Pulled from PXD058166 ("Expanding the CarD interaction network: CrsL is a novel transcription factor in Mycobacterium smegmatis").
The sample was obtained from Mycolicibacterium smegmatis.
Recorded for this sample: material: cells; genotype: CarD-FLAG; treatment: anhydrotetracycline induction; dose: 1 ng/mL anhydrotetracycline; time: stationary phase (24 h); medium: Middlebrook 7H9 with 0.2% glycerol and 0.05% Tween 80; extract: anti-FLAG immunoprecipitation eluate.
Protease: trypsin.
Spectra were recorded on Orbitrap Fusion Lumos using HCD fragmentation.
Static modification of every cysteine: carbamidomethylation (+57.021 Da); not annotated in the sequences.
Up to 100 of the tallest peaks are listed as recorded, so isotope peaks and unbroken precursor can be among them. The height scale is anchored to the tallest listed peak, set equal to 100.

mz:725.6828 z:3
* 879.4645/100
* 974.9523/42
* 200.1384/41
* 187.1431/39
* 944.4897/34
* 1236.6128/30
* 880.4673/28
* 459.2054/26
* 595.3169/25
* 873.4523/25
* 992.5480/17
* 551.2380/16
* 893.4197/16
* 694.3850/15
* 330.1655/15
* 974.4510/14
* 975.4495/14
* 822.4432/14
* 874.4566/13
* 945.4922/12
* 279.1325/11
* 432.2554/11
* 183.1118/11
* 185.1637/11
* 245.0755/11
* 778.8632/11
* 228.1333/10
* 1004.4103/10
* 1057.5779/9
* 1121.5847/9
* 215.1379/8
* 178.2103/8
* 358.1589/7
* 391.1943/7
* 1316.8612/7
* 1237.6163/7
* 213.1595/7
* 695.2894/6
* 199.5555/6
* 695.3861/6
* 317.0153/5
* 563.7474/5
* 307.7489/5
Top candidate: NLYDLDCSHIAPANVYGPR (fairly confident)
Bond coverage: 6 of 18
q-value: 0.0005
Neutral mass: 2174.027 Da
Residues the ladder does not order: N1-L2, D4-L5, D6-H9, P12-R19
Peak labels: y8+ (873.4523); y9+ (944.4897); y10+ (1057.5779); y14++ (778.8632); y17++ (974.4510); b2+ (228.1333); b3+ (391.1943); a2+ (200.1384); y8+ M+1 (874.4566); y9+ M+1 (945.4922)